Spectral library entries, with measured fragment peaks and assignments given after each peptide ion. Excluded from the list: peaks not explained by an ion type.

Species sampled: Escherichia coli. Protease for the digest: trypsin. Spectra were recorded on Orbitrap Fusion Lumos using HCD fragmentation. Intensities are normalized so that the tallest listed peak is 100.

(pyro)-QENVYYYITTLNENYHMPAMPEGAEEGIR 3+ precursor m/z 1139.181
263.140 / 10 <int(VY)>
355.126 / 40 <b3>
426.200 / 70 <a4>
454.195 / 100 <b4>
479.237 / 9 <y9++>
589.264 / 7 <a5>
617.259 / 78 <b5>
731.371 / 7 <y7>
762.853 / 6 <y14++>
780.323 / 55 <b6>
901.406 / 10 <y16++>
943.386 / 37 <b7>
957.467 / 47 <y9>
965.928 / 9 <y17++>
1022.950 / 56 <y18++>
1056.471 / 23 <b8>
1079.492 / 29 <y19++>
1088.507 / 10 <y10>
1130.016 / 42 <y20++>
1157.519 / 9 <b9>
1172.028 / 7 <y21-NH3++>
1180.540 / 94 <y21++>
1237.082 / 59 <y22++>
1240.556 / 10 <b10-H2O>
1256.598 / 71 <y12>
1310.104 / 8 <y23-NH3++>
1318.614 / 96 <y23++>
1353.640 / 15 <b11-H2O>
1387.638 / 14 <y13>
1400.146 / 72 <y24++>
1481.678 / 62 <y25++>
1524.699 / 11 <y14>
Certainty: almost certain, 99%

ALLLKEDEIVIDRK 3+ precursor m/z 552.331
157.134 / 46 <a2>
185.129 / 28 <b2>
266.167 / 10 <y4++>
298.214 / 17 <b3>
303.215 / 22 <y2>
315.702 / 28 <y5++>
372.244 / 9 <y6++>
418.243 / 23 <y3>
490.958 / 28 <y12+++>
528.653 / 10 <y13+++>
531.327 / 87 <y4>
558.800 / 10 <y9++>
622.848 / 40 <y10++>
630.395 / 81 <y5>
679.390 / 55 <y11++>
735.933 / 100 <y12++>
743.480 / 9 <y6>
783.463 / 8 <b7>
912.506 / 81 <b8>
987.550 / 8 <y8>
1025.590 / 50 <b9>
1116.592 / 15 <y9>
1124.658 / 11 <b10>
Certainty: almost certain, 99%

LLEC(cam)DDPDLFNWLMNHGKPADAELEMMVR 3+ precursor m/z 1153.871
175.120 / 9 <y1>
199.181 / 26 <a2>
227.176 / 23 <b2>
356.220 / 8 <b3>
391.094 / 6 <int(C(cam)DD)>
631.278 / 10 <b5>
746.306 / 28 <b6>
914.931 / 7 <y16++>
978.479 / 22 <y8>
1035.467 / 12 <y26+++>
1064.516 / 9 <y18++>
1078.481 / 28 <y27+++>
1121.535 / 17 <y19++>
1147.870 / 14 <precursor-H2O+++>
1195.070 / 22 <y20++>
1251.613 / 16 <y21++>
1261.597 / 41 <y11>
1309.130 / 6 <y22++>
1349.142 / 8 <y23-NH3++>
1349.642 / 19 <y23-NH3++ isotope>
1357.653 / 100 <y23++>
1406.658 / 6 <y24-NH3++>
1415.168 / 24 <y24++>
1446.715 / 9 <y13>
1472.682 / 18 <y25++>
1552.696 / 21 <y26++>
1617.220 / 12 <y27++>
Certainty: almost certain, 99%